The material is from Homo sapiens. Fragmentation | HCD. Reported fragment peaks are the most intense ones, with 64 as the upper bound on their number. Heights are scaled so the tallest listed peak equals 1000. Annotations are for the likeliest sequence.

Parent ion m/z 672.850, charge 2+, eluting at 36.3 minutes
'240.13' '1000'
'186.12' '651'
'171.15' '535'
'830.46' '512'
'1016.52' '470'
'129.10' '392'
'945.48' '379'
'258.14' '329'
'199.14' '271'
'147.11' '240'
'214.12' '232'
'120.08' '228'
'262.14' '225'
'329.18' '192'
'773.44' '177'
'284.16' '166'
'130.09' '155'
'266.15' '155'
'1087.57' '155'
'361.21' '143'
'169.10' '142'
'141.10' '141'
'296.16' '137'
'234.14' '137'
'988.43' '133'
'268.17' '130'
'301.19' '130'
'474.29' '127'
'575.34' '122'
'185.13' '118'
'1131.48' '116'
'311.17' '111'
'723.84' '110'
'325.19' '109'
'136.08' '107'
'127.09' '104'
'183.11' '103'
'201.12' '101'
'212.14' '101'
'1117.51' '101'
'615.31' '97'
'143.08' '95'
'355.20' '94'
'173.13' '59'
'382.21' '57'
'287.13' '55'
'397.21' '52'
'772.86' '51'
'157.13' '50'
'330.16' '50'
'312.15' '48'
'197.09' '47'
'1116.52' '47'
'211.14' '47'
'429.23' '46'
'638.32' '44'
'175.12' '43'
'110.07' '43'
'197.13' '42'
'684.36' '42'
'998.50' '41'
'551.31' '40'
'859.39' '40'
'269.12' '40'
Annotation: 147.11 = y1 +K, 262.14 = y2 +D, 361.21 = y3 +V, 474.29 = y4 +L, 575.34 = y5 +T, 773.44 = y7 +PT, 830.46 = y8 +G, 945.48 = y9 +N[Deamidated], 1016.52 = y10 +A, 1087.57 = y11 +A, 258.14 = b3 +GSL, 329.18 = b4 +A, 129.10 = y1-H2O, 130.09 = y1-NH3, 998.50 = y10-H2O, 240.13 = b3-H2O, 311.17 = b4-H2O, 382.21 = b5-H2O, 301.19 = a4, 143.08 = int AA, 157.13 = int LA-CO, 173.13 = int SL-CO, 183.11 = int SL-H2O, 185.13 = int LA, 201.12 = int SL, 429.23 = int TLVD
Proposed peptide: GSLAAN[Deamidated]GPTTLVDK
Probability correct: 0.99
Next best: none found
Mods: deamidation on N6; Chemical formula: C57H97N15O22; Bond coverage: 10 of 13; Order taken from the database: G1-L3, P8-T9